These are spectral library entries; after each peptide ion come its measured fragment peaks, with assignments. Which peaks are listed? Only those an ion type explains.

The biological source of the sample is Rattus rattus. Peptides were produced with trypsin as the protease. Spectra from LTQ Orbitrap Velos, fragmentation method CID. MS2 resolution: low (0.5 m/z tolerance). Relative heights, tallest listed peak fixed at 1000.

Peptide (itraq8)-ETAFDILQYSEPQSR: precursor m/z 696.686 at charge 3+
[
{434.4, 139} b1
{435.4, 36} b1 isotope
{469.3, 35} y4-H2O
{487.3, 1000} y4
{488.4, 259} y4 isotope
{491.4, 225} b6²⁺
{498.0, 33} y8²⁺
{548.0, 389} b7²⁺
{554.5, 31} y9²⁺
{598.3, 30} y5-H2O
{606.4, 57} b3
{611.8, 100} b8²⁺
{616.4, 329} y5
{617.4, 108} y5 isotope
{668.5, 31} y11²⁺
{703.4, 398} y6
{704.4, 132} y6 isotope
{728.2, 182} b10-H2O²⁺
{737.2, 160} b10²⁺
{753.5, 78} b4
{792.7, 314} b11-H2O²⁺
{801.7, 125} b11²⁺
{866.5, 337} y7
{867.5, 156} y7 isotope
{868.5, 264} b5
{869.5, 87} b5 isotope
{977.5, 39} y8-NH3
{981.6, 494} b6
{982.6, 205} b6 isotope
{994.5, 118} y8
{995.5, 60} y8 isotope
{1094.6, 167} b7
{1095.7, 72} b7 isotope
{1222.7, 148} b8
{1223.7, 71} b8 isotope
]
ID confidence: confident, 99%

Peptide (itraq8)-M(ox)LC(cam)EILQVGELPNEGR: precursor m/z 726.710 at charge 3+
[
{452.3, 37} b1
{484.4, 138} b5²⁺
{485.8, 30} y9²⁺
{540.8, 242} y10-H2O²⁺ or b6²⁺
{565.4, 31} b2
{572.3, 965} y5
{573.4, 220} y5 isotope
{605.0, 288} b7²⁺
{654.6, 1000} b8²⁺
{682.9, 130} b9²⁺
{685.4, 274} y6
{686.4, 89} y6 isotope
{747.6, 478} b10²⁺
{804.2, 419} b11²⁺
{814.5, 168} y7
{815.5, 48} y7 isotope
{854.4, 82} b4
{864.3, 25} y15²⁺
{871.5, 708} y8
{872.5, 198} y8 isotope
{967.6, 311} b5
{968.6, 68} b5 isotope
{970.6, 102} y9
{971.6, 48} y9 isotope
{1080.7, 116} b6
{1098.6, 38} y10
{1208.6, 129} b7
{1209.6, 67} b7 isotope
]
ID confidence: confident, 99%

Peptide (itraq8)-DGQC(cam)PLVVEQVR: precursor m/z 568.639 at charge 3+
[
{175.1, 27} y1
{274.3, 48} y2
{315.9, 33} y5²⁺
{365.5, 36} y6²⁺
{383.3, 204} b4²⁺
{402.4, 90} y3
{420.3, 40} b1
{431.9, 206} b5²⁺
{470.5, 466} y8²⁺
{488.4, 479} b6²⁺
{531.3, 336} y4
{532.3, 76} y4 isotope
{537.9, 738} b7²⁺
{587.5, 182} b8²⁺ or b3-H2O
{605.4, 164} b3
{606.4, 34} b3 isotope
{630.4, 1000} y5
{631.4, 234} y5 isotope
{652.1, 46} b9²⁺
{729.5, 392} y6
{730.5, 105} y6 isotope
{747.4, 25} b4-H2O
{765.5, 719} b11²⁺ or b4
{842.6, 31} y7
{939.6, 192} y8
{940.7, 86} y8 isotope
{975.6, 194} b6
{976.6, 78} b6 isotope
{1074.6, 71} b7
{1075.6, 28} b7 isotope
]
ID confidence: confident, 99%